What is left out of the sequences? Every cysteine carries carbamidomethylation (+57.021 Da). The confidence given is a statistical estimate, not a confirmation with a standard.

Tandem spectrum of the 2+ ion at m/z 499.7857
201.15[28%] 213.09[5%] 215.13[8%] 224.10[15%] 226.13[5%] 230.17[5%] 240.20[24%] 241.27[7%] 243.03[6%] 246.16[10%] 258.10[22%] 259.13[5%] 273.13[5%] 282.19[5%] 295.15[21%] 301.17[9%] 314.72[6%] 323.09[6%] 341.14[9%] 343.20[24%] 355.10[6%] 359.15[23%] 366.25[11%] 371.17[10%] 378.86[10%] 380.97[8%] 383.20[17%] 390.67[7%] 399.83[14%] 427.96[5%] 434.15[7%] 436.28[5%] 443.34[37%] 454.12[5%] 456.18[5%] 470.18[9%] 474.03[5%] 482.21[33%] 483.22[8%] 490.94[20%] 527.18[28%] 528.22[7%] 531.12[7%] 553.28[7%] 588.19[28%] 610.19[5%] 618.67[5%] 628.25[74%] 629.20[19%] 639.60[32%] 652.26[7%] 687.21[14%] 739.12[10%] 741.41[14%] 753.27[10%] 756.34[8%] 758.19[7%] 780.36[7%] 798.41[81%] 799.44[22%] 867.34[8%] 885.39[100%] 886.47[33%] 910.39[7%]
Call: ISGLTGSHVK (99%)
Modifications: none
Chemical formula: C43H75N13O14
Explained intensity: 63%
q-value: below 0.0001
Protein: Polyketide synthase PksN (pksN, O31782)
Observed mass: 997.557 Da
Residues the ladder does not order: V9-K10
Ion assignments:
201.15[28%][b2] 213.09[5%][none] 215.13[8%][none] 224.10[15%][none] 226.13[5%][none] 230.17[5%][a3] 240.20[24%][b3-H2O] 241.27[7%][none] 243.03[6%][none] 246.16[10%][y2] 258.10[22%][b3] 259.13[5%][none] 273.13[5%][none] 282.19[5%][none] 295.15[21%][none] 301.17[9%][none] 314.72[6%][y6^2] 323.09[6%][none] 341.14[9%][none] 343.20[24%][a4] 355.10[6%][none] 359.15[23%][none] 366.25[11%][y3-NH3] 371.17[10%][b4] 378.86[10%][none] 380.97[8%][none] 383.20[17%][y3] 390.67[7%][none] 399.83[14%][y8^2] 427.96[5%][none] 434.15[7%][none] 436.28[5%][none] 443.34[37%][y9^2] 454.12[5%][none] 456.18[5%][none] 470.18[9%][y4] 474.03[5%][none] 482.21[33%][none] 483.22[8%][none] 490.94[20%][parent-H2O^2] 527.18[28%][y5] 528.22[7%][y5+i] 531.12[7%][none] 553.28[7%][none] 588.19[28%][none] 610.19[5%][y6-H2O] 618.67[5%][none] 628.25[74%][y6] 629.20[19%][y6+i] 639.60[32%][none] 652.26[7%][none] 687.21[14%][none] 739.12[10%][none] 741.41[14%][y7] 753.27[10%][b8] 756.34[8%][none] 758.19[7%][none] 780.36[7%][y8-H2O] 798.41[81%][y8] 799.44[22%][y8+i] 867.34[8%][none] 885.39[100%][y9] 886.47[33%][y9+i] 910.39[7%][none]

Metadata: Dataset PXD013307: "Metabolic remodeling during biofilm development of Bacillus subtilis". Species sampled: Bacillus subtilis subsp. subtilis NCIB 3610 = ATCC 6051 = DSM 10. Conditions of this sample: strain: NCIB 3610; material: pellicle biofilm cells; time: 32 h. Protease used: trypsin. Fragmentation | HCD. The fragment scans are low resolution (about ±0.5 m/z).